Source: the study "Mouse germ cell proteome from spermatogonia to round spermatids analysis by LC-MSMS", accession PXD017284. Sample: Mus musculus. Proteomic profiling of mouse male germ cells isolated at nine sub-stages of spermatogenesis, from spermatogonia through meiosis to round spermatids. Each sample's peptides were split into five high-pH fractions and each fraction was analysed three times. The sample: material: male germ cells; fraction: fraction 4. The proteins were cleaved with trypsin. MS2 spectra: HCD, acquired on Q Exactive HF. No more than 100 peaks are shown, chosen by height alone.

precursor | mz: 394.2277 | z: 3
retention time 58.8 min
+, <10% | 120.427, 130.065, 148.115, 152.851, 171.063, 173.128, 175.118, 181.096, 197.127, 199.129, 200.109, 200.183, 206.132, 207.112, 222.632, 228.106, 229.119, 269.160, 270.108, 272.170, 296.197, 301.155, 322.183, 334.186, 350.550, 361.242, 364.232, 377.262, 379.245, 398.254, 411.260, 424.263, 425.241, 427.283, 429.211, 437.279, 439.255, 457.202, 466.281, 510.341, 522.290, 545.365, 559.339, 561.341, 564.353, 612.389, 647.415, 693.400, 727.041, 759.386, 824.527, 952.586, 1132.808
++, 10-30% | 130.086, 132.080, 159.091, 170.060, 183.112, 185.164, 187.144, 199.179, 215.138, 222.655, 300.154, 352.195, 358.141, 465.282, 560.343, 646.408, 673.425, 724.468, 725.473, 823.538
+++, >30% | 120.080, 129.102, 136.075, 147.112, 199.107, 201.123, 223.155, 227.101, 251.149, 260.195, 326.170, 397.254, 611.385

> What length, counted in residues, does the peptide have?
A total of 10 residues.

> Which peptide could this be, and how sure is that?
MPEVITIHLK (very high, 99%)

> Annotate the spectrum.
y1 = 147.112; y2 = 260.195; y3 = 397.254; y3(2+) = 199.129; y4 = 510.341; y5 = 611.385; y6 = 724.468; y7 = 823.538; y8 = 952.586; y9(3+) = 350.550; b3 = 358.141; y1-H2O = 129.102; y1-NH3 = 130.086; y3-H2O = 379.245; internal-PEV = 326.170; internal-TIH-H2O = 334.186; internal-TIH = 352.195; internal-IHL = 364.232; internal-PEVI = 439.255; internal-ITIH = 465.282; y1 M+1 = 148.115; y3 M+1 = 398.254; internal-ITIH M+1 = 466.281; y5 M+1 = 612.389; y6 M+1 = 725.473